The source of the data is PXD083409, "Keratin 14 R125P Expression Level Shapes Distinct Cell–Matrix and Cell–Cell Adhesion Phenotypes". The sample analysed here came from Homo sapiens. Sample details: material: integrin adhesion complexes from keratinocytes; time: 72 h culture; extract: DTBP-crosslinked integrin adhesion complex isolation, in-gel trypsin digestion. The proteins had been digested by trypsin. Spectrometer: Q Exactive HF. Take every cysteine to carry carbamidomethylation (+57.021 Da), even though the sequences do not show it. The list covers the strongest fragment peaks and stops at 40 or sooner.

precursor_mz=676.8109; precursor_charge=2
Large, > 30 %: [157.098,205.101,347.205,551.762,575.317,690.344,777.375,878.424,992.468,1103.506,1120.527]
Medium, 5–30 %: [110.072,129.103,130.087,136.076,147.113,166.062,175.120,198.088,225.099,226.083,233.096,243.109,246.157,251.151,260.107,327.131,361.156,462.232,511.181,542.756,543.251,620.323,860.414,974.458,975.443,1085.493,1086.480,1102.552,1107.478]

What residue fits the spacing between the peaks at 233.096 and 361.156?
The step is 128.060; glutamine (Q) has residue mass 128.059 and matches it.

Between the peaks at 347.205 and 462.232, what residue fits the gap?
A difference of 115.027 is observed; it matches aspartate (D), residue mass 115.027.

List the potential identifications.
TMQNTSDLDTAR, firm

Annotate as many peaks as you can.
175.120 [y(1)], 205.101 [a(2)], 233.096 [b(2)], 243.109 [internal QN], 246.157 [y(2)], 260.107 [internal MQ], 347.205 [y(3)], 361.156 [b(3)], 462.232 [y(4)], 551.762 [y(10)-H2O^2], 575.317 [y(5)], 690.344 [y(6)], 777.375 [y(7)], 860.414 [y(8)-H2O], 878.424 [y(8)], 974.458 [y(9)-H2O], 975.443 [y(9)-NH3], 992.468 [y(9)], 1103.506 [y(10)-NH3], 1120.527 [y(10)]

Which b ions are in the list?
b2 and b3.

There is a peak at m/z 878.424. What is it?
m/z 878.424 is y(8): the last 8 residues (TSDLDTAR), charge 1+.

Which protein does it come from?
Junction plakoglobin (JUP, P14923), residues 192 to 203.